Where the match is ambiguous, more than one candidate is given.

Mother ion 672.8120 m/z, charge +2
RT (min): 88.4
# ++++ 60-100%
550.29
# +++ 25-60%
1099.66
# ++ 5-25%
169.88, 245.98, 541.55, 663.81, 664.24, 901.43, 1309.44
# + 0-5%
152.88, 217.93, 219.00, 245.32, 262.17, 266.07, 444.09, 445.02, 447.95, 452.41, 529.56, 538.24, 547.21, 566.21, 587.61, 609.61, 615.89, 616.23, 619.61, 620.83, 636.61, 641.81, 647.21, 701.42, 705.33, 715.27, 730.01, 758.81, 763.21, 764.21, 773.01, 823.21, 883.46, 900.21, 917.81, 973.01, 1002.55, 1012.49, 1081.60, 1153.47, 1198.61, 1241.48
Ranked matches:
- NMPTPEQWVDK | 99%
Modifications: none; Molecular formula: C59H89N15O19S; Calculated monoisotopic mass: 1343.6180 Da; Precursor mass error: -6.3 ppm; Explained intensity: 67%; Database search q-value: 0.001; Observed mass: 1343.609 Da; Order taken from the database: P3-T4, P5-K11
Fragment ions: 217.93: a(2), 245.98: b(2), 444.09: b(4), 541.55: y(9)-18^2 or b(5), 550.29: y(9)^2, 615.89: y(10)^2, 663.81: p-18^2, 901.43: y(7), 1081.60: y(9)-18, 1099.66: y(9)

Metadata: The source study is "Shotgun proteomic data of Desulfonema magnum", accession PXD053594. The biological material was derived from Desulfonema magnum str. Montpellier. The study asks how the sulfate-reducing Desulfobacteraceae family achieves its broad substrate range, using proteogenomics of six representative species grown on many substrates. This dataset holds shotgun proteomes of Desulfonema magnum cells grown with different single organic substrates (aliphatic acids and aromatic compounds), one run per substrate here. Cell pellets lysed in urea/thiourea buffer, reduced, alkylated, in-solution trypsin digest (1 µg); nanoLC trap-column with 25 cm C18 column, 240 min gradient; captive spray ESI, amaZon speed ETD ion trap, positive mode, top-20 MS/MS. Sample conditions: material: cells; medium: propionate; extract: whole-cell lysate, in-solution tryptic digest (shotgun). Protease for the digest: trypsin. The data come from Bruker Daltonics amaZon series. Low-resolution MS/MS; allow 0.5 m/z on fragment masses.